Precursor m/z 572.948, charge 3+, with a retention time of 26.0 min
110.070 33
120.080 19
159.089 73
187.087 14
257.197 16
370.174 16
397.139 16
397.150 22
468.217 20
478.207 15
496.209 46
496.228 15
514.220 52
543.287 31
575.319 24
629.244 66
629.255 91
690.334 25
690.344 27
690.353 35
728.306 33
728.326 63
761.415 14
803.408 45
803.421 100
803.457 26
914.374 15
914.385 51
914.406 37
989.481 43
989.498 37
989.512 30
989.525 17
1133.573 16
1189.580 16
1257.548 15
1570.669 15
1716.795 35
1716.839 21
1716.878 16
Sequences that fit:
1. DLKGEFIWVDGSHVD | 99%
Modified residues: none | Formula: C78H113N19O25 | Monoisotopic mass: 1715.8155 Da | Source protein: Low affinity immunoglobulin epsilon Fc receptor (FCER2, P06734) | Residues the ladder does not order: D1-E5, G11-S12, H13-D15
Fragment matches:
| m/z | ion |
|---|---|
| 110.070 | Imm-H |
| 120.080 | Imm-F |
| 159.089 | Imm-W |
| 370.174 | y3 |
| 397.150 | int(DGSH) |
| 496.209 | y5-H2O |
| 514.220 | y5 |
| 543.287 | b5 |
| 629.255 | y6 |
| 690.344 | b6 |
| 728.326 | y7 |
| 803.421 | b7 |
| 914.406 | y8 |
| 989.512 | b8 |
| 1716.839 | prec |

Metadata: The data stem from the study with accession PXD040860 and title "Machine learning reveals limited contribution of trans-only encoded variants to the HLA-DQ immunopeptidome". Sample origin: Homo sapiens. Recorded for this sample: run type: fraction series; strain: IHW09061; material: HLA-homozygous B lymphoblastoid cells; medium: RPMI with 15% fetal bovine serum and sodium pyruvate; extract: HLA-DQ-bound peptides (SPVL3 antibody affinity eluate); fraction: RP-HPLC fraction 23. The peptides under study were measured in the absence of a protease digestion step. Instrument: TripleTOF 5600.